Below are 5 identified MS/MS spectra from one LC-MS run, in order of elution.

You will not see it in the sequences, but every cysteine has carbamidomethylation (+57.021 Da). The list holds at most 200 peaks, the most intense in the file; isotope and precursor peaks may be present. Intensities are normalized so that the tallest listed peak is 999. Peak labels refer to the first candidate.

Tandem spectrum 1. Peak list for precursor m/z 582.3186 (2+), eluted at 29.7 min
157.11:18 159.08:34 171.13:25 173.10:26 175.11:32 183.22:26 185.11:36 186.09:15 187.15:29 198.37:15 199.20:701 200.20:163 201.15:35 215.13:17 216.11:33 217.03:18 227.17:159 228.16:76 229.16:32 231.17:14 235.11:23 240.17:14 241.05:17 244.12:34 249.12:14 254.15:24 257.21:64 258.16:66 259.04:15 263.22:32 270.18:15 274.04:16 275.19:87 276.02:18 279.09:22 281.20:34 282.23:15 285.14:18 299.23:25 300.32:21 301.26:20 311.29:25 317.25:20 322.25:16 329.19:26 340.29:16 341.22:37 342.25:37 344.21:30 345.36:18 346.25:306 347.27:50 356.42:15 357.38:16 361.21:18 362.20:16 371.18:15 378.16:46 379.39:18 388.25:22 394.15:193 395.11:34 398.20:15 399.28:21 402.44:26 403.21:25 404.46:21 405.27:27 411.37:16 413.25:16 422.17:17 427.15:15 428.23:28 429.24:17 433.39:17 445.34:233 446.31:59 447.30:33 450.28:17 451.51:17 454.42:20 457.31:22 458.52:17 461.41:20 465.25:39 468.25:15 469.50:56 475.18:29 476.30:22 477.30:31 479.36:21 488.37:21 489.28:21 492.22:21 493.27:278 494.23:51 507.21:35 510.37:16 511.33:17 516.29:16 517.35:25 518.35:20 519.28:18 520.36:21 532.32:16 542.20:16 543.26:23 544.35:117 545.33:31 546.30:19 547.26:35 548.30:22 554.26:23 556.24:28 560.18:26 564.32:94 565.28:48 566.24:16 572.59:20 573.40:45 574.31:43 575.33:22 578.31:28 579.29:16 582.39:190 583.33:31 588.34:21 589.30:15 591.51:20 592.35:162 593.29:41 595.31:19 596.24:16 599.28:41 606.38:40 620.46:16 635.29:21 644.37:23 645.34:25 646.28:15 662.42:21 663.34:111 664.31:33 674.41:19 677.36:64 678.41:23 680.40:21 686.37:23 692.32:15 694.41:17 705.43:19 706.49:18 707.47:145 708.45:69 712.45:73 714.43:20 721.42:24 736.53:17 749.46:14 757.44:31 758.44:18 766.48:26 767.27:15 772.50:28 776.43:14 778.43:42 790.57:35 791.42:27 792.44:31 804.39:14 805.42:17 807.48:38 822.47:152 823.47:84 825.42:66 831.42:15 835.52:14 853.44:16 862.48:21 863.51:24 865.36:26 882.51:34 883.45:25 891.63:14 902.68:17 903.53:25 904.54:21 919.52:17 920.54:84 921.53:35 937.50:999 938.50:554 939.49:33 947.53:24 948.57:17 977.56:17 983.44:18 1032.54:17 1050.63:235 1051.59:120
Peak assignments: 275.19 [y2 +QK] | 346.25 [y3 +A] | 445.34 [y4 +V] | 544.35 [y5 +V] | 707.47 [y6 +Y] | 822.47 [y7 +D] | 937.50 [y8 +D] | 1050.63 [y9 +I] | 227.17 [b2 +II] | 457.31 [b4 +DD] | 257.21 [y2-H2O] | 258.16 [y2-NH3] | 329.19 [y3-NH3] | 920.54 [y8-NH3] | 199.20 [a2] | 592.35 [a5] | 446.31 [y4 M+1] | 545.33 [y5 M+1] | 708.45 [y6 M+1] | 823.47 [y7 M+1] | 921.53 [y8-NH3 M+1] | 938.50 [y8 M+1] | 1051.59 [y9 M+1]
Possible peptides: {"IIDDYVVAQK": "very high"}

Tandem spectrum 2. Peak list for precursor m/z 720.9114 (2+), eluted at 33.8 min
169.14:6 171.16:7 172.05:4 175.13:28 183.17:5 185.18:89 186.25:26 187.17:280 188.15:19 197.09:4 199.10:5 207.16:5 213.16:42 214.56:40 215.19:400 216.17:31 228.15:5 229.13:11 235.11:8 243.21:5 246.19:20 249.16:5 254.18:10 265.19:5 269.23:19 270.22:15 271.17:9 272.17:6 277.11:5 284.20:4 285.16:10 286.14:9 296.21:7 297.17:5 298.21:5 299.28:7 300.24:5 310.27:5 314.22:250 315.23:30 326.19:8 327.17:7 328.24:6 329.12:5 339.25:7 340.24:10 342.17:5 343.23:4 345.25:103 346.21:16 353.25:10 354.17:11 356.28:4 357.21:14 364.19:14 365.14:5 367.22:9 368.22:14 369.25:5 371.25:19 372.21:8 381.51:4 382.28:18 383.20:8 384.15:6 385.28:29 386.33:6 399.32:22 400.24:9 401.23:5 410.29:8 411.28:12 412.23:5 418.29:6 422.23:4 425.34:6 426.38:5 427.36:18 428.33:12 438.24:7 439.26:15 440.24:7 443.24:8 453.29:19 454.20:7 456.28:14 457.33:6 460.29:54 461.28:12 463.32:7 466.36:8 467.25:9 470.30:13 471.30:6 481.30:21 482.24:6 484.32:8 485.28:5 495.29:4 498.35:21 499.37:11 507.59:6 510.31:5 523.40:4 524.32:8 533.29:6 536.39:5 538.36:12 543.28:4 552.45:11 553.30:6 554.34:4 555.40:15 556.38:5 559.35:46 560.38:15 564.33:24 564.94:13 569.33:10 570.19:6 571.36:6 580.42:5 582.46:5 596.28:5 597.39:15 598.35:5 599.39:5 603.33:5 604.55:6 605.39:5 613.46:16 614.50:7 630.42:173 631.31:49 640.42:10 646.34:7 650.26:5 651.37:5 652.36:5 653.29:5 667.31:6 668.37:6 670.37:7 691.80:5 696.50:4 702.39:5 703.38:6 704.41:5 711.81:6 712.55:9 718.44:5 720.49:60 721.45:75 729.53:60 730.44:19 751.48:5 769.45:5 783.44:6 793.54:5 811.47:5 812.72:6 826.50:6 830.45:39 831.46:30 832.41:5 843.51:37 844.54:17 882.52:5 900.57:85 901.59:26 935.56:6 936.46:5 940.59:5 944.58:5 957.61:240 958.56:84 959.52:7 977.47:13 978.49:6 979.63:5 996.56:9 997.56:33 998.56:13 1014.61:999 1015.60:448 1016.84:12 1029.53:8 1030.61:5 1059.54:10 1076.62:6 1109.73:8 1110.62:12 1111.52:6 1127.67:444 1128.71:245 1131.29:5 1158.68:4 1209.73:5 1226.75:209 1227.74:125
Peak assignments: 175.13 [y1 +R] | 246.19 [y2 +A] | 345.25 [y3 +V] | 460.29 [y4 +D] | 559.35 [y5 +V] | 630.42 [y6 +A] | 729.53 [y7 +V] | 843.51 [y8 +N] | 900.57 [y9 +G] | 957.61 [y10 +G] | 1014.61 [y11 +G] | 1127.67 [y12 +I] | 564.33 [y12++] | 1226.75 [y13 +V] | 215.19 [b2 +TI] | 314.22 [b3 +V] | 997.56 [y11-NH3] | 187.17 [a2] | 399.32 [a4] | 461.28 [y4 M+1] | 560.38 [y5 M+1] | 631.31 [y6 M+1] | 730.44 [y7 M+1] | 844.54 [y8 M+1] | 901.59 [y9 M+1] | 958.56 [y10 M+1] | 998.56 [y11-NH3 M+1] | 1015.60 [y11 M+1] | 1128.71 [y12 M+1] | 1227.74 [y13 M+1]
Possible peptides: {"TIVIGGGNVAVDVAR": "very high"}

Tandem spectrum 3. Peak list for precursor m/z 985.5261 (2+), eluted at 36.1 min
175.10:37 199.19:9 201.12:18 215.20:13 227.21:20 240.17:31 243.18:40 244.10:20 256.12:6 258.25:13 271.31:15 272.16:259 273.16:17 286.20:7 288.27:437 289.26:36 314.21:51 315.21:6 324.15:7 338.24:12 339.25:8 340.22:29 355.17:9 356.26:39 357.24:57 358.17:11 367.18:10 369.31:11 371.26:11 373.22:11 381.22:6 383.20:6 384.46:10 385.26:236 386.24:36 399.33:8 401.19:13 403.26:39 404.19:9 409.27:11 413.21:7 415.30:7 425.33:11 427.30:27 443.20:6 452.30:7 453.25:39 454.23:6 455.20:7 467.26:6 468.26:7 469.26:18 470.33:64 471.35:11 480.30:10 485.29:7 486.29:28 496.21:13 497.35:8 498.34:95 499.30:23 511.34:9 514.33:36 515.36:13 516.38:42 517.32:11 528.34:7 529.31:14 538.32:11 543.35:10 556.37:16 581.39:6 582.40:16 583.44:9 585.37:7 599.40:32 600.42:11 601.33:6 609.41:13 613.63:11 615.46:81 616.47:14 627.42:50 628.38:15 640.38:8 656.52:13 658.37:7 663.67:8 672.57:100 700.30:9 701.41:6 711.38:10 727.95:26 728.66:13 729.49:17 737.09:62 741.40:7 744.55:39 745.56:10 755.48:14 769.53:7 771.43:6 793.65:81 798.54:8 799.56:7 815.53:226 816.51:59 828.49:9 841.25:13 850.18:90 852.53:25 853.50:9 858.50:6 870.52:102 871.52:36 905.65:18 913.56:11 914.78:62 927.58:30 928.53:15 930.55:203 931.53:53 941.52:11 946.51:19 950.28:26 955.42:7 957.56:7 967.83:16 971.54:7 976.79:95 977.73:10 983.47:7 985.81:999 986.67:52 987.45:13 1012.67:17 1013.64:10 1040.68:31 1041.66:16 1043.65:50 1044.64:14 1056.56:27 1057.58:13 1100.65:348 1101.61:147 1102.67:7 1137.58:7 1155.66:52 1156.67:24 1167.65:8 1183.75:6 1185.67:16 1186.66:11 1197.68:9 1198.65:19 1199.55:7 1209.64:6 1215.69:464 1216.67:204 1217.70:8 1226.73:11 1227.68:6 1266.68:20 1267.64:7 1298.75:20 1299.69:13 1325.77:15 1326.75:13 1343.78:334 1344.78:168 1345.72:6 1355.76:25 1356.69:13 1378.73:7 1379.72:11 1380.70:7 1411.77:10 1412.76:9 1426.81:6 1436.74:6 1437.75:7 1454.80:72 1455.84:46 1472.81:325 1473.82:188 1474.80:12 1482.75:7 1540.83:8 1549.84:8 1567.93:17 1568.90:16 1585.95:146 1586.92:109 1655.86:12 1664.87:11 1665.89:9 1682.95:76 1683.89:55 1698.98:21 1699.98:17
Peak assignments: 175.10 [y1 +R] | 288.27 [y2 +L] | 403.26 [y3 +D] | 516.38 [y4 +I] | 615.46 [y5 +V] | 744.55 [y6 +E] | 815.53 [y7 +A] | 930.55 [y8 +D] | 1043.65 [y9 +I] | 1100.65 [y10 +G] | 1215.69 [y11 +D] | 1343.78 [y12 +K] | 672.57 [y12++] | 1472.81 [y13 +E] | 737.09 [y13++] | 1585.95 [y14 +L] | 793.65 [y14++] | 1698.98 [y15 +L] | 850.18 [y15++] | 914.78 [y16++ +E] | 272.16 [b3 +AAE] | 385.26 [b4 +L] | 498.34 [b5 +L] | 627.42 [b6 +E] | 755.48 [b7 +K] | 870.52 [b8 +D] | 927.58 [b9 +G] | 1040.68 [b10 +I] | 1155.66 [b11 +D] | 1226.73 [b12 +A] | 1355.76 [b13 +E] | 1454.80 [b14 +V] | 1682.95 [b16 +ID] | 271.31 [y2-NH3] | 913.56 [y8-NH3] | 1325.77 [y12-H2O] | 367.18 [b4-H2O] | 480.30 [b5-H2O] | 609.41 [b6-H2O] | 852.53 [b8-H2O] | 1664.87 [b16-H2O] | 357.24 [a4] | 470.33 [a5] | 599.40 [a6] | 1012.67 [a10] | 976.79 [precursor-H2O++] | 404.19 [y3 M+1] | 517.32 [y4 M+1] | 616.47 [y5 M+1] | 628.38 [b6 M+1] | 745.56 [y6 M+1] | 816.51 [y7 M+1] | 871.52 [b8 M+1] | 928.53 [b9 M+1] | 931.53 [y8 M+1] | 1041.66 [b10 M+1] | 1044.64 [y9 M+1] | 1101.61 [y10 M+1] | 1156.67 [b11 M+1] | 1216.67 [y11 M+1] | 1227.68 [b12 M+1] | 1344.78 [y12 M+1] | 1356.69 [b13 M+1] | 1473.82 [y13 M+1] | 1586.92 [y14 M+1] | 1683.89 [b16 M+1] | 1699.98 [y15 M+1]
Possible peptides: {"AAELLEKDGIDAEVIDLR": "very high"}

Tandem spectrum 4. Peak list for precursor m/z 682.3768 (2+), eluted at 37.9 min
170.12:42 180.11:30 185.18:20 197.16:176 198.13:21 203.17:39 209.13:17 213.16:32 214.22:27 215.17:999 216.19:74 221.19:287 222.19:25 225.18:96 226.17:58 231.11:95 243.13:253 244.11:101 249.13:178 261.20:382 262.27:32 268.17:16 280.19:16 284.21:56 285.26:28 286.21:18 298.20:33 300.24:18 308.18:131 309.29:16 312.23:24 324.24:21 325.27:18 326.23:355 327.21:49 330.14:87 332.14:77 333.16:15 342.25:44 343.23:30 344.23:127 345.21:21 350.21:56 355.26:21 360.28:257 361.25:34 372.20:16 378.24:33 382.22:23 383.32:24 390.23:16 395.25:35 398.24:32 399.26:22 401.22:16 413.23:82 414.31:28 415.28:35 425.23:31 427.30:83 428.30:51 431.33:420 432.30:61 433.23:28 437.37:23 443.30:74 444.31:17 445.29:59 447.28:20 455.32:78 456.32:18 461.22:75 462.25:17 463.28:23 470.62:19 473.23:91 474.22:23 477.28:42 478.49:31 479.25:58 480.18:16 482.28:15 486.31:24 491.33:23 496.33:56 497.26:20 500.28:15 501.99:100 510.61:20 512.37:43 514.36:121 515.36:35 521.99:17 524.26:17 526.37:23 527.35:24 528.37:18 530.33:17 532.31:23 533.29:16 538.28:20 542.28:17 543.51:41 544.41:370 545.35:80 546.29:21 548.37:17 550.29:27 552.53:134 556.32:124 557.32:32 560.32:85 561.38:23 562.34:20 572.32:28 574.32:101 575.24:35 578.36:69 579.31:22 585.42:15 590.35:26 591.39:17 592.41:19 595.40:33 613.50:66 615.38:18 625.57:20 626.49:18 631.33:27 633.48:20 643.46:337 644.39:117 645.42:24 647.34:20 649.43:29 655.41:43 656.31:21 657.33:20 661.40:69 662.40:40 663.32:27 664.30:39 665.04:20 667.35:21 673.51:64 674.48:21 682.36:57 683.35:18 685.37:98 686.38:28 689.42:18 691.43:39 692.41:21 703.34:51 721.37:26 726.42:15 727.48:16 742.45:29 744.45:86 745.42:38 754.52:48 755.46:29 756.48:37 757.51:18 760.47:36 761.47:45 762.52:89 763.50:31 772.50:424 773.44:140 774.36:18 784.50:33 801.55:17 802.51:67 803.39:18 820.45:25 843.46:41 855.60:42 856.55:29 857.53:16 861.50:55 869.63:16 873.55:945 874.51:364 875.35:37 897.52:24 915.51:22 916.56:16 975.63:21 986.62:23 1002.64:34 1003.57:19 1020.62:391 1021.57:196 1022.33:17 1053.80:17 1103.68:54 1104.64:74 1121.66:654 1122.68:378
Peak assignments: 261.20 [y2 +NK] | 360.28 [y3 +V] | 431.33 [y4 +A] | 544.41 [y5 +L] | 643.46 [y6 +V] | 772.50 [y7 +E] | 873.55 [y8 +T] | 1020.62 [y9 +F] | 1121.66 [y10 +T] | 243.13 [b2 +EI] | 344.23 [b3 +T] | 491.33 [b4 +F] | 721.37 [b6 +TE] | 820.45 [b7 +V] | 342.25 [y3-H2O] | 413.23 [y4-H2O] | 526.37 [y5-H2O] | 527.35 [y5-NH3] | 754.52 [y7-H2O] | 1002.64 [y9-H2O] | 501.99 [y9-H2O++] | 1104.64 [y10-NH3] | 552.53 [y10-H2O++] | 225.18 [b2-H2O] | 326.23 [b3-H2O] | 473.23 [b4-H2O] | 574.32 [b5-H2O] | 703.34 [b6-H2O] | 915.51 [b8-H2O] | 215.17 [a2] | 463.28 [a4] | 361.25 [y3 M+1] | 432.30 [y4 M+1] | 474.22 [b4-H2O M+1] | 545.35 [y5 M+1] | 575.24 [b5-H2O M+1] | 644.39 [y6 M+1] | 773.44 [y7 M+1] | 874.51 [y8 M+1] | 1021.57 [y9 M+1] | 1122.68 [y10 M+1]
Possible peptides: {"EITFTEVLAVNK": "very high"}

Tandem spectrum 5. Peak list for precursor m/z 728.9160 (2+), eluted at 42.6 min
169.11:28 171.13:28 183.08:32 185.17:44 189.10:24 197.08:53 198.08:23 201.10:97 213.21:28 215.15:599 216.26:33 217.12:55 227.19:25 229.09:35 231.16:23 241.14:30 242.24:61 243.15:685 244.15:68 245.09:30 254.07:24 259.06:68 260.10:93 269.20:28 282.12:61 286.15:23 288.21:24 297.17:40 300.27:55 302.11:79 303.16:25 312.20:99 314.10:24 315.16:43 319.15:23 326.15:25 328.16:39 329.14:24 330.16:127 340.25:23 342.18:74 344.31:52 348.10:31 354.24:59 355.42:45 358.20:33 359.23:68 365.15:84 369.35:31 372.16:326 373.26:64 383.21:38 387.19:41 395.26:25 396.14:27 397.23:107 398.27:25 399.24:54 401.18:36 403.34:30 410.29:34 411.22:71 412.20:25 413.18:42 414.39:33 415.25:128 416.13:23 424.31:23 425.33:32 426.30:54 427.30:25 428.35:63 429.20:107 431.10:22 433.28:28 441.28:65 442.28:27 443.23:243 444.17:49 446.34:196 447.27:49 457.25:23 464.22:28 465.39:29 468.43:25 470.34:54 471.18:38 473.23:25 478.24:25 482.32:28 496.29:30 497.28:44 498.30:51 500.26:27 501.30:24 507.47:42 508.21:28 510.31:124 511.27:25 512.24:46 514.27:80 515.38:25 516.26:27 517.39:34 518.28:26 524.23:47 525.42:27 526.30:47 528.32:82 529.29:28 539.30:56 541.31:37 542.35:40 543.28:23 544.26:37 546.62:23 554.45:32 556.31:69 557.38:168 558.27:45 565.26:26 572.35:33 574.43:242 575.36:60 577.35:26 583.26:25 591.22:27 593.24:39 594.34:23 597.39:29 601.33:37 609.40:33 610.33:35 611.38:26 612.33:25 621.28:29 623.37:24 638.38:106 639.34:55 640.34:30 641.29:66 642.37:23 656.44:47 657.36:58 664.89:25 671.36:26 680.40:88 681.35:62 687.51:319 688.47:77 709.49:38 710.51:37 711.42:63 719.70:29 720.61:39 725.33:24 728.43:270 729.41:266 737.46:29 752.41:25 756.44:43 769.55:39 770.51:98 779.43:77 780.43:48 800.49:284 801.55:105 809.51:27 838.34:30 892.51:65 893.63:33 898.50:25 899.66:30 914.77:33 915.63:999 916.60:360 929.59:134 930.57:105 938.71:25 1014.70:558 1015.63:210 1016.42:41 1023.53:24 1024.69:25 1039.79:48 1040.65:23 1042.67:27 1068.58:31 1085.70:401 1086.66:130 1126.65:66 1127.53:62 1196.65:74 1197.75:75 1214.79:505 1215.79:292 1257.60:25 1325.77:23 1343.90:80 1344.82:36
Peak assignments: 260.10 [y2 +LK] | 359.23 [y3 +V] | 446.34 [y4 +S] | 574.43 [y5 +Q] | 687.51 [y6 +I] | 800.49 [y7 +L] | 915.63 [y8 +D] | 1014.70 [y9 +V] | 1085.70 [y10 +A] | 1214.79 [y11 +E] | 1343.90 [y12 +E] | 243.15 [b2 +LE] | 372.16 [b3 +E] | 443.23 [b4 +A] | 542.35 [b5 +V] | 657.36 [b6 +D] | 770.51 [b7 +L] | 428.35 [y4-H2O] | 557.38 [y5-NH3] | 1325.77 [y12-H2O] | 354.24 [b3-H2O] | 752.41 [b7-H2O] | 215.15 [a2] | 415.25 [a4] | 514.27 [a5] | 373.26 [b3 M+1] | 444.17 [b4 M+1] | 447.27 [y4 M+1] | 558.27 [y5-NH3 M+1] | 575.36 [y5 M+1] | 688.47 [y6 M+1] | 801.55 [y7 M+1] | 916.60 [y8 M+1] | 1015.63 [y9 M+1] | 1086.66 [y10 M+1] | 1215.79 [y11 M+1] | 1344.82 [y12 M+1]
Possible peptides: {"LEEAVDLIQSVLK": "very high"}

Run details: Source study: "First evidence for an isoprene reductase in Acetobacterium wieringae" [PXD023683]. Conditions of this sample: organism: enrichment culture (Acetobacterium wieringae and Comamonas sp.); material: cells; medium: H2/bicarbonate minimal medium; treatment: isoprene; time: 10 days. The protease used was trypsin. Acquisition: HCD on Orbitrap Fusion Lumos. The fragment scans are low resolution (about ±0.5 m/z).